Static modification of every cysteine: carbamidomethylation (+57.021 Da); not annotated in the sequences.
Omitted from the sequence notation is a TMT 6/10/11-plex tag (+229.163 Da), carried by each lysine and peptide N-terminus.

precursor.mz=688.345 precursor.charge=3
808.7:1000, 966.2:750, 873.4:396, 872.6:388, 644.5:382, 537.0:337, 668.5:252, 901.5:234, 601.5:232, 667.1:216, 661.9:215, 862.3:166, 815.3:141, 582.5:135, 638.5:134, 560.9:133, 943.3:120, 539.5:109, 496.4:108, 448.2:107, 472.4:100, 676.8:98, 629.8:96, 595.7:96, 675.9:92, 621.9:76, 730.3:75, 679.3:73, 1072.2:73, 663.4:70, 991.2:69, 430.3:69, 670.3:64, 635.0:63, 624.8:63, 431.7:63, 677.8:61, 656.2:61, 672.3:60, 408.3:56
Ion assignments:
m/z 448.2: y4
m/z 862.3: y6
m/z 431.7: y6^2
m/z 991.2: y7
m/z 496.4: y7^2
m/z 560.9: y8^2
m/z 624.8: y9^2
m/z 668.5: b3
m/z 815.3: b4
m/z 943.3: b5
m/z 472.4: b5^2
m/z 537.0: b6^2
m/z 601.5: b7^2
m/z 629.8: b8^2
m/z 808.7: b9^2
m/z 873.4: b10^2
m/z 901.5: b11^2
m/z 966.2: b12^2
Candidates: {"YFQFQEEGKEGEN": "secure, 99%"}
Modifications: only the fixed ones
Molecular formula: C87[13C]8H137N19[15N]2O30
Explained intensity: 62%
Backbone bonds with an ion: 10 of 12
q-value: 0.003
From protein: Actin-related protein 2/3 complex subunit 2 (ARPC2, O15144)
Position in protein: 128-140
Protein's organism: Homo sapiens
Cleavage: one end was not made by the enzyme
Order not fixed by the main ion series: Y1-Q3

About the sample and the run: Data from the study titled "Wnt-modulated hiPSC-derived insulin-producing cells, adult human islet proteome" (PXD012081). The sample material stems from Homo sapiens. Recorded for this sample: run type: fraction series; material: hiPSC-derived pancreatic endocrine cells and adult pancreatic islets (mixed in TMT pool); extract: basic pH reversed-phase peptide fraction. Proteolysis was carried out with trypsin. Fragmentation by CID; spectra measured on Orbitrap Fusion. MS2 resolution: low (0.5 m/z tolerance).